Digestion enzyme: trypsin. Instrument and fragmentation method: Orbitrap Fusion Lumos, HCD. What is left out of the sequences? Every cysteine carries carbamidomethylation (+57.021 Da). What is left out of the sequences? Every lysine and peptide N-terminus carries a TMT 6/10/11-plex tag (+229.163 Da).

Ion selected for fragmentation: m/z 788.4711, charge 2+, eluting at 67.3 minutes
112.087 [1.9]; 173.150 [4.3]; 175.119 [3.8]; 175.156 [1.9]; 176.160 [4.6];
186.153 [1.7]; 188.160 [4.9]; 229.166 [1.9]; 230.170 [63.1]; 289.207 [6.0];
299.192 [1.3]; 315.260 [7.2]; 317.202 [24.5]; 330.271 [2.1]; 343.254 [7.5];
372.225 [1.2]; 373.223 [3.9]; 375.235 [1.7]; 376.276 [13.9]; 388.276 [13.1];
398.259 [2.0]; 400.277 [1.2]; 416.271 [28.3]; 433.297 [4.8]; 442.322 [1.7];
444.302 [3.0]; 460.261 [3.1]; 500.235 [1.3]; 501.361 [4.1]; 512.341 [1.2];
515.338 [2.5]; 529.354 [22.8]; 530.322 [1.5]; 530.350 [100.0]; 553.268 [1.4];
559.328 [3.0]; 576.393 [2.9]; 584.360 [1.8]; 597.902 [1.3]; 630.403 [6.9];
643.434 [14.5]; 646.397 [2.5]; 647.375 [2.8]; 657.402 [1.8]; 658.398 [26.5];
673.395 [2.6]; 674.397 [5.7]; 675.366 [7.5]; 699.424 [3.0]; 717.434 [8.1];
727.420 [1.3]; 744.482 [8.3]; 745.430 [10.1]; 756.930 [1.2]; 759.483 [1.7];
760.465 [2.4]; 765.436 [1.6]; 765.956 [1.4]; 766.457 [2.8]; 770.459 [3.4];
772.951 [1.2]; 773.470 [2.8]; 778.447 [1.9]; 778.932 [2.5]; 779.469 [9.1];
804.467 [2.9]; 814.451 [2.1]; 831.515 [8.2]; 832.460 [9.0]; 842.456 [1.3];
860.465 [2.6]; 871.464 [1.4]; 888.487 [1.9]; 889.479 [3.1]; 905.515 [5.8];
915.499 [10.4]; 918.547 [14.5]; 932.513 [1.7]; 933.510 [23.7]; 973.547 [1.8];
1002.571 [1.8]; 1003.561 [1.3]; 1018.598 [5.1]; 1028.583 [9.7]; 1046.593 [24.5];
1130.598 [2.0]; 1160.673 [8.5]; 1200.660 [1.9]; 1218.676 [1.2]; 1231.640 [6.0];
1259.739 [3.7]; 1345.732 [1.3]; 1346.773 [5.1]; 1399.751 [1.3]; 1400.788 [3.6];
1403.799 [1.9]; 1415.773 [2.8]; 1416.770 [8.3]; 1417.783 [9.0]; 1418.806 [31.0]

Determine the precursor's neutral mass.
In daltons, 1574.928, from (m/z − 1.00728) × 2.

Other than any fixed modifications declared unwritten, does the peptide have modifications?
Negative.

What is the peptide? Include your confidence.
SVLESSTLPGK
Certainty: confident, 99%

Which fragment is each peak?
ion	m/z
intact tag	230.170
a1+	289.207
b1+	317.202
y1+	376.276
a2+	388.276
b2-H2O+	398.259
b2+	416.271
y2+	433.297
a3+	501.361
y3-H2O+	512.341
b3+	529.354
y3+	530.350
a4+	630.403
y4+	643.434
b4+	658.398
a5+	717.434
b5-H2O+	727.420
y5+	744.482
b5+	745.430
precursor-H2O++	779.469
a6+	804.467
b6-H2O+	814.451
y6+	831.515
b6+	832.460
a7+	905.515
b7-H2O+	915.499
y7+	918.547
b7+	933.510
a8+	1018.598
b8-H2O+	1028.583
b8+	1046.593
y9+	1160.673
b10+	1200.660
y10+	1259.739

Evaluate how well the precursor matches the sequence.
The expected m/z is 788.4715, making the error -0.6 ppm.

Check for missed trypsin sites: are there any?
None present.

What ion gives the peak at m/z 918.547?
You are looking at y7+ at m/z 918.547, which corresponds to the last 7 residues (SSTLPGK), charge 1+.

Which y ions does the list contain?
y1, y2, y3, y4, y5, y6, y7, y9 and y10.